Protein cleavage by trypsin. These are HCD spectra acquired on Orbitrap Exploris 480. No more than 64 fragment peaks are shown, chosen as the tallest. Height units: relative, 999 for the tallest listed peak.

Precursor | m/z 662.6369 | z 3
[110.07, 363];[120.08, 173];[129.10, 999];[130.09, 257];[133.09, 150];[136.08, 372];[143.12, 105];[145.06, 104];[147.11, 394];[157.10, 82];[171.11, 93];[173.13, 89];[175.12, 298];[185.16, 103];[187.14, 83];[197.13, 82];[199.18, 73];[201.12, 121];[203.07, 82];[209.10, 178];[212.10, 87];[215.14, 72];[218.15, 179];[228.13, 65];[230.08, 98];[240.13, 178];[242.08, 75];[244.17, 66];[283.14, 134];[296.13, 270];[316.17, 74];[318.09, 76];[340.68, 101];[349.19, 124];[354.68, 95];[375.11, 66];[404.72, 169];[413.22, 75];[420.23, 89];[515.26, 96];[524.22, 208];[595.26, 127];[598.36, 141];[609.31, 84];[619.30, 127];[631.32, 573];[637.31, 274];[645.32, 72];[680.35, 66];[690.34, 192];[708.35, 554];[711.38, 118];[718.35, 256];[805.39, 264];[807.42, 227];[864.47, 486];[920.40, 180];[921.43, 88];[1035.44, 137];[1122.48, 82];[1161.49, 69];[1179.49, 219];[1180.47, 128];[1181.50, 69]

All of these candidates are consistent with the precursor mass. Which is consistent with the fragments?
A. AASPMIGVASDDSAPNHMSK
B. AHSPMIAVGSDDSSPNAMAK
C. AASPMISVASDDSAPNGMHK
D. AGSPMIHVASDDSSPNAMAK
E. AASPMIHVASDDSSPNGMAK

B = AHSPMIAVGSDDSSPNAMAK.

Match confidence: almost certain, 99%
Fragment annotation: 110.07 is imm(H); 129.10 is y1-H2O; 130.09 is y1-NH3; 143.12 is int(AV-CO); 145.06 is int(GS); 147.11 is y1; 157.10 is int(VG); 171.11 is int(AV); 201.12 is y2-NH3; 203.07 is int(SD); 209.10 is b2; 212.10 is int(PN); 218.15 is y2; 228.13 is int(AVG); 283.14 is int(PNA); 296.13 is b3; 316.17 is y6^2; 318.09 is int(SDD); 349.19 is y3; 354.68 is b7^2; 375.11 is int(GSDD); 413.22 is int(PMIA); 420.23 is y4; 524.22 is b5; 609.31 is a6; 619.30 is b6-H2O; 631.32 is y6; 637.31 is b6; 680.35 is a7; 690.34 is b7-H2O; 708.35 is b7; 718.35 is y7; 805.39 is y8; 807.42 is b8; 920.40 is y9; 1035.44 is y10; 1122.48 is y11; 1161.49 is y12-H2O; 1179.49 is y12; 1181.50 is b12